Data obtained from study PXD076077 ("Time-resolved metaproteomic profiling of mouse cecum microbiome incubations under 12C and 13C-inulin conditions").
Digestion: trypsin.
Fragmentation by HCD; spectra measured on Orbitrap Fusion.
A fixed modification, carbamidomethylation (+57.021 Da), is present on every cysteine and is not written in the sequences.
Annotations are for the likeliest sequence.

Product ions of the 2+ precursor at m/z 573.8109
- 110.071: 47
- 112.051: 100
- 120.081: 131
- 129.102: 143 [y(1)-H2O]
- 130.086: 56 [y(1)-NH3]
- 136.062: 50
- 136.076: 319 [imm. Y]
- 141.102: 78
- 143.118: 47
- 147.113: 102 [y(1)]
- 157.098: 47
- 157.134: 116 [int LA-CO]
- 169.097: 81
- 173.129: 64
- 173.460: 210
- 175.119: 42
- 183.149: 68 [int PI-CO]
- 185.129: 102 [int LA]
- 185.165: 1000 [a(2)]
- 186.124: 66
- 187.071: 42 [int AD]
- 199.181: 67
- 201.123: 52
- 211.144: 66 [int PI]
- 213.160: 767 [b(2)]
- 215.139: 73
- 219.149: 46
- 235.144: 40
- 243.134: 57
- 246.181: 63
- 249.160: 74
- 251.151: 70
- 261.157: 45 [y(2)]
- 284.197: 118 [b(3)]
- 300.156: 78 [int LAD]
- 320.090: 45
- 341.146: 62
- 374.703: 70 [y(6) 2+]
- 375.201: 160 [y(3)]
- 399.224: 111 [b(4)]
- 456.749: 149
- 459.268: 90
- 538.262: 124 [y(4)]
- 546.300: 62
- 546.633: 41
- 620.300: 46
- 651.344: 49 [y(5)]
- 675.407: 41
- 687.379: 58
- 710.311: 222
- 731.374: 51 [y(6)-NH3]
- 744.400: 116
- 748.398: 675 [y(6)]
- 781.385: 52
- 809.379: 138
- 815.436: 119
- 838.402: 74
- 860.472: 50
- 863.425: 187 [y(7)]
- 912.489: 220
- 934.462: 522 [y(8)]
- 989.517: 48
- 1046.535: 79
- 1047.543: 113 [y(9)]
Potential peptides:
#1 VLADPIYNNK	0.50
#2 VLADPLYNNK	0.50